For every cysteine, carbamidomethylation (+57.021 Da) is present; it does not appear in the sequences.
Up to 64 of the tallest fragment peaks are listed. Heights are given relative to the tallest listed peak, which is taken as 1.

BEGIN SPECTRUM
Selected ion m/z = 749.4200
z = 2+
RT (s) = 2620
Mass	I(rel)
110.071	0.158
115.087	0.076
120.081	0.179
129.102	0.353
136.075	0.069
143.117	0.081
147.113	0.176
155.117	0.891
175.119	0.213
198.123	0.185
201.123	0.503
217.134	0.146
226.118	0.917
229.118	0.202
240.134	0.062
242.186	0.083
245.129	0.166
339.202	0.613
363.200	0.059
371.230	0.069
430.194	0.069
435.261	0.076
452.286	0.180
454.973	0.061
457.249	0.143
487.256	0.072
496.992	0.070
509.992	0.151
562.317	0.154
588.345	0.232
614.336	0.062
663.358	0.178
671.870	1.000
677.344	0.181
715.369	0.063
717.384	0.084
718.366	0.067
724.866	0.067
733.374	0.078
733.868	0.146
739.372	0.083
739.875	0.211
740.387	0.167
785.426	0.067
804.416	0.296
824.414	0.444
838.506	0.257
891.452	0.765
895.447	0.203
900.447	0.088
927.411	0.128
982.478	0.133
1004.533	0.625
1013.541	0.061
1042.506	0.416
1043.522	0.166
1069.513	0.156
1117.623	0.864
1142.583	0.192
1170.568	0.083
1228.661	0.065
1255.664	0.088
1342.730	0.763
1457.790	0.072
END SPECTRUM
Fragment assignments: 175.12 (y1 +R) | 588.35 (y5) | 717.38 (y6 +E) | 804.42 (y7 +S) | 891.45 (y8 +S) | 1004.53 (y9 +L) | 1117.62 (y10 +L) | 1342.73 (y12 +PQ) | 671.87 (y12++) | 1228.66 (y11-NH3) | 614.34 (y11-H2O++) | 663.36 (y12-NH3++) | 363.20 (b3-H2O) | 339.20 (int. PQL) | 430.19 (int. ESVN) | 452.29 (int. PQLL)
Suggested sequence: [+42.0106]-LPQLLSSESVNLR (0.90)
Bond coverage: 8 of 12 | From protein: Interferon-related developmental regulator 2 (IFRD2, Q12894) | Taxon: Homo sapiens | Order taken from the database: P2-Q3, S9-L12

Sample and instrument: Organism: Homo sapiens. The digest was prepared with trypsin. Precursor fragmentation: HCD.